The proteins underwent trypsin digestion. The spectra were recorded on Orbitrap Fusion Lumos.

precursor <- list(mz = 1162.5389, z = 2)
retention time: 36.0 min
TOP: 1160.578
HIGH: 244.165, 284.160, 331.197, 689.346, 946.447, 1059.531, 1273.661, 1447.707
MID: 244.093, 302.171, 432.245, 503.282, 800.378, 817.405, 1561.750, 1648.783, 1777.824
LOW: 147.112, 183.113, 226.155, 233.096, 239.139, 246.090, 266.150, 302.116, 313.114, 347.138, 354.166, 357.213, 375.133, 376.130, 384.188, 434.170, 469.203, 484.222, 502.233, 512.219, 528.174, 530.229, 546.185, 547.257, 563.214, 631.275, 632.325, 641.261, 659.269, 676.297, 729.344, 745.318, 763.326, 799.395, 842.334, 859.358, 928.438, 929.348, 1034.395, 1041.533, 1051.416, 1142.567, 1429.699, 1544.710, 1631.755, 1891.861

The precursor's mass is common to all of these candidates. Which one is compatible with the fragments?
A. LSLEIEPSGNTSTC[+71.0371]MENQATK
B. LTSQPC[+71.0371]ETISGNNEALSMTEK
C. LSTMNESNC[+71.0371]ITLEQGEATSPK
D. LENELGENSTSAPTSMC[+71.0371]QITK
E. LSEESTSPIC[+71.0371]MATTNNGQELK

The answer is C, LSTMNESNC[+71.0371]ITLEQGEATSPK.

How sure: highly likely, 90%
Peak assignments:
147.112: y1
244.165: y2
331.197: y3
432.245: y4
503.282: y5
632.325: y6
689.346: y7
817.405: y8
946.447: y9
1059.531: y10
1160.578: y11
1273.661: y12
1447.707: y13
1561.750: y14
1648.783: y15
1777.824: y16
1891.861: y17
302.171: b3
547.257: b5
676.297: b6
763.326: b7
1051.416: b9
226.155: y2-H2O
799.395: y8-H2O
800.378: y8-NH3
928.438: y9-H2O
1142.567: y11-H2O
1429.699: y13-H2O
1631.755: y15-NH3
183.113: b2-H2O
284.160: b3-H2O
530.229: b5-NH3
659.269: b6-NH3
745.318: b7-H2O
859.358: b8-H2O
1034.395: b9-NH3
233.096: TM internal
244.093: NE internal
246.090: MN internal
347.138: TMN internal
375.133: MNE internal
376.130: SNC[+71.0371] internal
434.170: STMN internal